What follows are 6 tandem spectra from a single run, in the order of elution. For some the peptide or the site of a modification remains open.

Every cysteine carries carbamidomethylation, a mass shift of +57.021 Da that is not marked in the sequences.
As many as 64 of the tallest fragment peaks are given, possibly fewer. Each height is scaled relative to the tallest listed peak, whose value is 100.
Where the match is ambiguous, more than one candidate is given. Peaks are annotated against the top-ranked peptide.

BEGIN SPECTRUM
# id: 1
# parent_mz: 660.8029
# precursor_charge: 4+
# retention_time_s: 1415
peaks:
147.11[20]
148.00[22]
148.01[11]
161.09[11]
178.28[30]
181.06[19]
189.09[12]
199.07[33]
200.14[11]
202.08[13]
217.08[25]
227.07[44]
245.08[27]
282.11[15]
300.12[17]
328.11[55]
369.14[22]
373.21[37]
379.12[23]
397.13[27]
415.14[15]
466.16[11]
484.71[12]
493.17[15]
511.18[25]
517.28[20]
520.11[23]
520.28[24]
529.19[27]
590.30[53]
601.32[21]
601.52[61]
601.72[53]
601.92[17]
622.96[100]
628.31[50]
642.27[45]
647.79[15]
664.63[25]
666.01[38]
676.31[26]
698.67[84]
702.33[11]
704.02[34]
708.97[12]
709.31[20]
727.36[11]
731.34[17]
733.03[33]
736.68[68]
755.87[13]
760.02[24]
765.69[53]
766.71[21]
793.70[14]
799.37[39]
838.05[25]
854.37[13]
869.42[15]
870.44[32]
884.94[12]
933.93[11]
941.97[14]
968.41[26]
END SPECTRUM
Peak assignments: 147.11: y(1)+, 373.21: y(3)+, 854.37: y(7)+, 968.41: y(8)+, 484.71: y(8)++, 933.93: y(16)++, 622.96: y(16)+++, 698.67: y(18)+++, 736.68: y(19)+++, 765.69: y(20)+++, 799.37: y(21)+++, 245.08: b(2)+, 870.44: y(8)-H3PO4+, 884.94: y(16)-H3PO4++, 941.97: y(17)-H3PO4++, 227.07: b(2)-H2O+, 328.11: b(3)-H2O+, 415.14: b(4)-H2O+, 529.19: b(5)-H2O+, 642.27: b(6)-H2O+, 217.08: a(2)+, 161.09: int TS-CO, 189.09: int TS, 202.08: int SN
Putative peptide: EDTSNINPRQTETSVNASRS[+79.9663]PEK
Posterior probability: 0.75
Runners-up: EDTSNINPRQTETSVNAS[+79.9663]RSPEK (0.15); other (0.10)

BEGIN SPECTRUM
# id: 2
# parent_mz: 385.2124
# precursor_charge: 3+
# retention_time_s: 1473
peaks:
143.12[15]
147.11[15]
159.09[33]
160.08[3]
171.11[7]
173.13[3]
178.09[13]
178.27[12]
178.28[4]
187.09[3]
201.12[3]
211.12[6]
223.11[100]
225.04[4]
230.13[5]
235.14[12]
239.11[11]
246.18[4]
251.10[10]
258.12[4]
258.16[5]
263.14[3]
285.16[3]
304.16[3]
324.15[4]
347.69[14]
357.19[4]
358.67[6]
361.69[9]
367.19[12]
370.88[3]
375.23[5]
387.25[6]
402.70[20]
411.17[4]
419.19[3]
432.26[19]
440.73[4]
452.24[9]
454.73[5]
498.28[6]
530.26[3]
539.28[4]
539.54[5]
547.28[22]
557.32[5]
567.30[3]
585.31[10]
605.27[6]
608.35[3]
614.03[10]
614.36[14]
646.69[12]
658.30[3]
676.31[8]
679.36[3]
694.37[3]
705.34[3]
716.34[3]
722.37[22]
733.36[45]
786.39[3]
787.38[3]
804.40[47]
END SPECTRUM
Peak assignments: 147.11: y(1)+, 246.18: y(2)+, 432.26: y(3)+, 285.16: y(4)++, 498.28: b(4)+, 585.31: b(5)+, 722.37: b(6)+, 361.69: b(6)++, 454.73: b(7)++, 567.30: b(5)-H2O+, 705.34: b(6)-NH3+, 557.32: a(5)+, 694.37: a(6)+, 159.09: imm(W)
Putative peptide: [+43.0058]-LRGQSHWVK
Posterior probability: 0.70
Runners-up: other (0.30)

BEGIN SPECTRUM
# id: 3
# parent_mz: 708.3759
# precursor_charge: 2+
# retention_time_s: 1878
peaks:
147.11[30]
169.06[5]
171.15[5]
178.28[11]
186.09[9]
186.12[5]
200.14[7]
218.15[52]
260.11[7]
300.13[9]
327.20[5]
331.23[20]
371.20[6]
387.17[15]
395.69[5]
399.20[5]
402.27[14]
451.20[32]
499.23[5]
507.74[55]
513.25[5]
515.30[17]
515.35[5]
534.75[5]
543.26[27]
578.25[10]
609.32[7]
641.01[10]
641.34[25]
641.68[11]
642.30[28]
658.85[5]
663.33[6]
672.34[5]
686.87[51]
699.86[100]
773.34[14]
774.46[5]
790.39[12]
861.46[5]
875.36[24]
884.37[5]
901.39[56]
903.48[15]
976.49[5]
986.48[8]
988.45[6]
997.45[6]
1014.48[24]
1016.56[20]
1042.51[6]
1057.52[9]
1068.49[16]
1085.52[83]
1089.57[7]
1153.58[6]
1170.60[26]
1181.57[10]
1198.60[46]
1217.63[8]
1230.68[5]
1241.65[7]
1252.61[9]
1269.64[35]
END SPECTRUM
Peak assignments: 147.11: y(1)+, 218.15: y(2)+, 331.23: y(3)+, 402.27: y(4)+, 515.35: y(5)+, 774.46: y(7)+, 513.25: b(4)+, 642.30: b(5)+, 773.34: b(6)+, 387.17: b(6)++, 901.39: b(7)+, 451.20: b(7)++, 1014.48: b(8)+, 507.74: b(8)++, 1085.52: b(9)+, 543.26: b(9)++, 1198.60: b(10)+, 1269.64: b(11)+, 200.14: y(2)-H2O+, 884.37: b(7)-NH3+, 997.45: b(8)-NH3+, 499.23: b(8)-NH3++, 1068.49: b(9)-NH3+, 534.75: b(9)-NH3++, 1181.57: b(10)-NH3+, 1252.61: b(11)-NH3+, 986.48: a(8)+, 1057.52: a(9)+, 1170.60: a(10)+, 699.86: prec-NH3++, 186.09: int NA, 260.11: int MQ
Putative peptide: [+43.0058]-RQNAEMQLAIAK
Posterior probability: 0.30
Runners-up: other (0.70)

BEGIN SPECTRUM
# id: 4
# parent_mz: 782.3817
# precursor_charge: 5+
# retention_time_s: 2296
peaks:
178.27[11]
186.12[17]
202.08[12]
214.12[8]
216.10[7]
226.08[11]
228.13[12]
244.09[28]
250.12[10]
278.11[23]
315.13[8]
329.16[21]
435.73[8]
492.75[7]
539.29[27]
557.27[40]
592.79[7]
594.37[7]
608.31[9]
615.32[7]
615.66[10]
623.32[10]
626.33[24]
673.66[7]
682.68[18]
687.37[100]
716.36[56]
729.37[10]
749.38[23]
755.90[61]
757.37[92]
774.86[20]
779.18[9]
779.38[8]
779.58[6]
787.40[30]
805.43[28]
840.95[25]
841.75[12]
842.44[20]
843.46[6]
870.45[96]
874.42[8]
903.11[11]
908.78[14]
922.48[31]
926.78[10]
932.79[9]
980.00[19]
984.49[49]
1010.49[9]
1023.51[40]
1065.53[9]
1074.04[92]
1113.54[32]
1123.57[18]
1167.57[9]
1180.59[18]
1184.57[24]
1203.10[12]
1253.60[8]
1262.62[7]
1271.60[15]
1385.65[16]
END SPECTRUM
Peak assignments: 687.37: y(13)++, 755.90: y(14)++, 805.43: y(15)++, 840.95: y(16)++, 922.48: y(17)++, 615.32: y(17)+++, 980.00: y(18)++, 1023.51: y(19)++, 682.68: y(19)+++, 1074.04: y(20)++, 716.36: y(20)+++, 1123.57: y(21)++, 749.38: y(21)+++, 1180.59: y(22)++, 787.40: y(22)+++, 841.75: y(23)+++, 908.78: y(25)+++, 329.16: b(2)+, 539.29: b(4)+, 626.33: b(5)+, 757.37: b(6)+, 870.45: b(7)+, 435.73: b(7)++, 984.49: b(8)+, 492.75: b(8)++, 1113.54: b(9)+, 557.27: b(9)++, 1184.57: b(10)+, 592.79: b(10)++, 1271.60: b(11)+, 1385.65: b(12)+, 774.86: b(13)++, 1065.53: y(20)-NH3++, 608.31: b(5)-H2O+, 1253.60: b(11)-H2O+, 729.37: a(6)+, 186.12: int NV-CO, 202.08: int SN, 214.12: int NV, 216.10: int NE-CO, 226.08: int NE-H2O, 228.13: int IN, 244.09: int NE, 250.12: int NY-CO, 278.11: int NY, 315.13: int NEA, 615.66: y(17)+++ isotope
Putative peptide: [+43.0058]-ERPISMINEASNYNVTSDYAVHPMSPVGRTSRASK
Posterior probability: 0.80
Runners-up: other (0.20)

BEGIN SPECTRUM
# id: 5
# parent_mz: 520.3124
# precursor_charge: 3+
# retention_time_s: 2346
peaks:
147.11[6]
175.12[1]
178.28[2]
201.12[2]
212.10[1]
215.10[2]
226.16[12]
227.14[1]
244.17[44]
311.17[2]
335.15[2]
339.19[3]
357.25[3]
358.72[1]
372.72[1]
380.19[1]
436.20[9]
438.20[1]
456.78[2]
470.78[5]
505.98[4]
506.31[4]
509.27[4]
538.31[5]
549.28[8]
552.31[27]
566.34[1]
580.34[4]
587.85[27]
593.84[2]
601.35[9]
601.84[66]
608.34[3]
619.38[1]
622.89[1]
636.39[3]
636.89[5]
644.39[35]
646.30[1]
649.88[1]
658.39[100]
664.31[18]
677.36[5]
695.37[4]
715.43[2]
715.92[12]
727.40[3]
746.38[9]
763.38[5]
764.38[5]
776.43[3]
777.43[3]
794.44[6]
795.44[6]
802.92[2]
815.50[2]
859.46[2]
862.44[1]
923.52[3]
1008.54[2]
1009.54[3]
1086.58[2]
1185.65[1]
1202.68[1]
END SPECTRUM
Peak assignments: nothing assigned
Putative peptide: no confident match

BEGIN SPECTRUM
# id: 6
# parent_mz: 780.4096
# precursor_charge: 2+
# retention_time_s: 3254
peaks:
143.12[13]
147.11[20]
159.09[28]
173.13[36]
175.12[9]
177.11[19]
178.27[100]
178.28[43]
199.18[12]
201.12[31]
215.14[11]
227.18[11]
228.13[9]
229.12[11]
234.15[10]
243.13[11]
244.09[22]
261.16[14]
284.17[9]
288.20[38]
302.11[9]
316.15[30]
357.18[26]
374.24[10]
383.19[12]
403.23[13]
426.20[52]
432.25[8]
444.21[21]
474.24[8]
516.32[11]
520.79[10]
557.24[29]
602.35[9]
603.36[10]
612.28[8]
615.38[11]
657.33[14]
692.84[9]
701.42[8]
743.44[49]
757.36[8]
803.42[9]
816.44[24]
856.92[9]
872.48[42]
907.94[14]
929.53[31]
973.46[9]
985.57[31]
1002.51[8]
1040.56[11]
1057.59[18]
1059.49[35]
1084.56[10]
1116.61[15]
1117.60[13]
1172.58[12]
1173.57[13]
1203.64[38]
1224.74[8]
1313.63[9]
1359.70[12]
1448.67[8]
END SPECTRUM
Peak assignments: 175.12: y(1)+, 288.20: y(2)+, 403.23: y(3)+, 516.32: y(4)+, 615.38: y(5)+, 743.44: y(7)+, 872.48: y(8)+, 985.57: y(9)+, 1116.61: y(10)+, 1203.64: y(11)+, 244.09: b(2)+, 357.18: b(3)+, 444.21: b(4)+, 426.20: b(4)-H2O+, 557.24: b(5)-H2O+, 228.13: int GAV
Putative peptide: [+43.0058]-AEISMLEGAVLDIR
Posterior probability: 0.85
Runners-up: other (0.15)
PTMs: carbamylation on the N-terminus | Theoretical neutral mass: 1558.8025 Da | Bonds covered: 11 of 13

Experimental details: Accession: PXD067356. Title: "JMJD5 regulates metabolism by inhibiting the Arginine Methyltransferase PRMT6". Species in the dataset: Homo sapiens and Mus musculus. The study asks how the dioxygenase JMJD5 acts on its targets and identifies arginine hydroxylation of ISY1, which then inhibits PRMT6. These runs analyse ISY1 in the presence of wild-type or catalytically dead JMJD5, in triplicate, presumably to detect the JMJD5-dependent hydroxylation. Sample conditions: genotype: JMJD5 wild type. Proteins were cut into peptides with trypsin. Acquired on Orbitrap Fusion Lumos with HCD.